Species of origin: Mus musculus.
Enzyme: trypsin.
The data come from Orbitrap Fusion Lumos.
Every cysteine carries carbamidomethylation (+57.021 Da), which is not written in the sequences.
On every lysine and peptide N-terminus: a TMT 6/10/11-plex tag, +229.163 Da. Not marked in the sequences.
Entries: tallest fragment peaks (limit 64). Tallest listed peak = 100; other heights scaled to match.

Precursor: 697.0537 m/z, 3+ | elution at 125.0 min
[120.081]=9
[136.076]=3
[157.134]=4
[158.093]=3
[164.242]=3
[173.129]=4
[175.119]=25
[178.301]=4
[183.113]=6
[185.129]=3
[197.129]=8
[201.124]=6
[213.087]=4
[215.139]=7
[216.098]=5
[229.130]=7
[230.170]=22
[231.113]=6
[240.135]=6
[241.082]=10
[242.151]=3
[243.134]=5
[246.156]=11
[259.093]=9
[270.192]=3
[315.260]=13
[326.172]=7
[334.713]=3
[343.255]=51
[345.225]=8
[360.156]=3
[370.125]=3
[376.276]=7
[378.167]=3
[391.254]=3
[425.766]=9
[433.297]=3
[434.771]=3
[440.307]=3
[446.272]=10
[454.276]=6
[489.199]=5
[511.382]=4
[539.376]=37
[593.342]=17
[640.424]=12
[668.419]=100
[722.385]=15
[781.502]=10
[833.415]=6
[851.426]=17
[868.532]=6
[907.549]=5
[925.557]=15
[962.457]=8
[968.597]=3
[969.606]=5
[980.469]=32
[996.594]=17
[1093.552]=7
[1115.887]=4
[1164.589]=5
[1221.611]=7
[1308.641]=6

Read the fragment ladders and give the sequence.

The precursor's neutral mass is 2088.139 Da, given m/z 697.0537 and charge 3+.

Reading from the C-terminal end, the y series starts at water plus a proton (19.018):
y1 175.119: +156.101 = R
y2 246.156: +71.037 = A
y3 345.225: +99.069 = V
y4 446.272: +101.047 = T
y5 593.342: +147.070 = F
y6 722.385: +129.043 = E
y7 851.426: +129.041 = E
y8 980.469: +129.043 = E
y9 1093.552: +113.083 = L/I
y10 1164.589: +71.037 = A
y11 1221.611: +57.022 = G
y12 1308.641: +87.030 = S
Whole peptide (MH+) minus the last y ion: 780.51 = a gap (residues unknown)

b series, read from the N-terminus, starting from a proton (1.007):
b1 343.255: +342.248 = L/I with the terminal +229.16
b2 440.307: +97.052 = P
b3 539.376: +99.069 = V
b4 668.419: +129.043 = E
b5 781.502: +113.083 = L/I
b6 868.532: +87.030 = S
b7 925.557: +57.025 = G
b8 996.594: +71.037 = A

Calculated mass 2088.131 Da; matched peptide LPVEISGAIEEEFTVAR. Telling L from I takes more than these masses.

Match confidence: 99%
Explained peaks: imm. F 120.081, internal AI-CO 157.134, y1-NH3+ 158.093, internal IS-CO 173.129, y1+ 175.119, internal IS-H2O 183.113, internal AI 185.129, internal PV 197.129, internal IS 201.124, internal EI-CO 215.139, internal SGA 216.098, y2-NH3+ 229.130, tag ion 230.170, internal EE-H2O 241.082, internal GAI 242.151, internal EI 243.134, y2+ 246.156, internal EE 259.093, a1+ 315.260, internal PVE 326.172, b1+ 343.255, y3+ 345.225, internal EFT-H2O 360.156, internal EFT 378.167, b2+ 440.307, y4+ 446.272, a3+ 511.382, b3+ 539.376, y5+ 593.342, a4+ 640.424, b4+ 668.419, y6+ 722.385, b5+ 781.502, y7-H2O+ 833.415, y7+ 851.426, b6+ 868.532, b7-H2O+ 907.549, b7+ 925.557, y8-H2O+ 962.457, a8+ 968.597, y8+ 980.469, b8+ 996.594, y9+ 1093.552, y10+ 1164.589, y11+ 1221.611, y12+ 1308.641